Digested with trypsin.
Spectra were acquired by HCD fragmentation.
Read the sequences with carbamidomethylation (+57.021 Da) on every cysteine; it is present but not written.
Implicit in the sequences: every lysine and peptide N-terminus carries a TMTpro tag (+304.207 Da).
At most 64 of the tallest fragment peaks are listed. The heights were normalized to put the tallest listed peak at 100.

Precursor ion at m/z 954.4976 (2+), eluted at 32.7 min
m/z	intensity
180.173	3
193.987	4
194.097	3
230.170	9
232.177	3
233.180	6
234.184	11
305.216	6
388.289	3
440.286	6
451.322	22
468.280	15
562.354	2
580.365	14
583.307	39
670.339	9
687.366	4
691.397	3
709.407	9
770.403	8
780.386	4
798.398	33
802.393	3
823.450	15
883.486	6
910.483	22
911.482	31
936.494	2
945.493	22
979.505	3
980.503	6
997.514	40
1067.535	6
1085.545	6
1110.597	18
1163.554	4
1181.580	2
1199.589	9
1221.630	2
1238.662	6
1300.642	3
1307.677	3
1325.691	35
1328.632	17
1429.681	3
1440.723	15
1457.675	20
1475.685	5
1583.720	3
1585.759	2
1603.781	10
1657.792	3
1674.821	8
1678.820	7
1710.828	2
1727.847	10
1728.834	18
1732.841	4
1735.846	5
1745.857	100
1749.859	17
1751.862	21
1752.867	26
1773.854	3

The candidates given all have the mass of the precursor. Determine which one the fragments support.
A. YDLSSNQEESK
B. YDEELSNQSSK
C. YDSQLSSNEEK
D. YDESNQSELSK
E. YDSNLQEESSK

C

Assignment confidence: 0.99
Fragment ions: 451.32: y(1), 580.37: y(2), 709.41: y(3), 823.45: y(4), 910.48: y(5), 997.51: y(6), 1110.60: y(7), 1238.66: y(8), 1325.69: y(9), 1440.72: y(10), 468.28: b(1), 583.31: b(2), 670.34: b(3), 798.40: b(4), 911.48: b(5), 1085.55: b(7), 1199.59: b(8), 1328.63: b(9), 1457.68: b(10), 562.35: y(2)-H2O, 691.40: y(3)-H2O, 979.51: y(6)-H2O, 1221.63: y(8)-NH3, 1307.68: y(9)-H2O, 780.39: b(4)-H2O, 980.50: b(6)-H2O, 1067.54: b(7)-H2O, 1181.58: b(8)-H2O, 440.29: a(1), 770.40: a(4), 883.49: a(5), 1300.64: a(9), 1429.68: a(10), 945.49: p-H2O 2+, 305.22: tag ion